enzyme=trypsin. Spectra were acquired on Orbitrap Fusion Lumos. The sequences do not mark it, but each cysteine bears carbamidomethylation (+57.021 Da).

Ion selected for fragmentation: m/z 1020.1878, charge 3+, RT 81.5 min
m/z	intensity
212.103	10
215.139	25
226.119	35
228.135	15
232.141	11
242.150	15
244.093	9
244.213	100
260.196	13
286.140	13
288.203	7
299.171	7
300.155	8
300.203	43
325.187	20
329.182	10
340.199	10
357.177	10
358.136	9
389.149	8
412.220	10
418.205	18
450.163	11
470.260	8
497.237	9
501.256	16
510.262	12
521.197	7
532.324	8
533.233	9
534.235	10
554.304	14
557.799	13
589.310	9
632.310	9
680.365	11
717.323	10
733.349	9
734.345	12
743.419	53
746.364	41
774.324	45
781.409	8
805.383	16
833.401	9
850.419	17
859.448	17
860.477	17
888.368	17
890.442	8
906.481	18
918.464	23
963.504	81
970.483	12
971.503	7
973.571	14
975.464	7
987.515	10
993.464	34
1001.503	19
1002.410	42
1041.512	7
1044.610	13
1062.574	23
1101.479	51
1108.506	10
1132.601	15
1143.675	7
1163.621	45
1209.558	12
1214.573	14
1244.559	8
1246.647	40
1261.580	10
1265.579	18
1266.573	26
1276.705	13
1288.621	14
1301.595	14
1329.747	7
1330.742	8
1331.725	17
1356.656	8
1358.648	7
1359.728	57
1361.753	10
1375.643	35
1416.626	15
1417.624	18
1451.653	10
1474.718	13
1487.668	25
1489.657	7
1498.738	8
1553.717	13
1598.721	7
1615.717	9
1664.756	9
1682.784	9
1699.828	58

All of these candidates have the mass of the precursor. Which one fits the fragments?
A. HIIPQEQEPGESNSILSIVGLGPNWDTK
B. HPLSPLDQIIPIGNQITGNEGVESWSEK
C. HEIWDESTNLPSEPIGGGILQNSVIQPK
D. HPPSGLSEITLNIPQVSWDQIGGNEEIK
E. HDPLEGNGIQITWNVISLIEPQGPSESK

HPPSGLSEITLNIPQVSWDQIGGNEEIK (D).

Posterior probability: 99%
Ions assigned: 260.196 -> y2 +IK | 746.364 -> y7 | 859.448 -> y8 +I | 987.515 -> y9 +Q | 1288.621 -> y11 +WD | 1375.643 -> y12 +S | 1474.718 -> y13 +V | 1699.828 -> y15 +PQ | 850.419 -> y15++ | 589.310 -> b6 | 805.383 -> b8 +SE | 918.464 -> b9 +I | 510.262 -> b10++ +T | 1132.601 -> b11 +L | 1246.647 -> b12 +N | 1359.728 -> b13 +I | 680.365 -> b13++ | 501.256 -> y4-NH3 | 970.483 -> y9-NH3 | 1682.784 -> y15-NH3 | 1001.503 -> b10-H2O | 557.799 -> b11-H2O++ | 1331.725 -> a13 | 228.135 -> IGG internal | 299.171 -> QIG internal | 325.187 -> NIP internal | 357.177 -> DQI internal | 358.136 -> GGNE internal | 412.220 -> PQVS internal
Looks chimeric with: GITGCEVDSQTIYGNDAITVGYPNPFLR, charge 3, m/z 1019.83; its peaks: 288.203 -> y2 | 329.182 -> b4 | 532.324 -> y4 | 717.323 -> b7 | 743.419 -> y6 | 906.481 -> y7 | 963.504 -> y8 | 1062.574 -> y9 | 1163.621 -> y10 | 1261.580 -> b12 | 1276.705 -> y11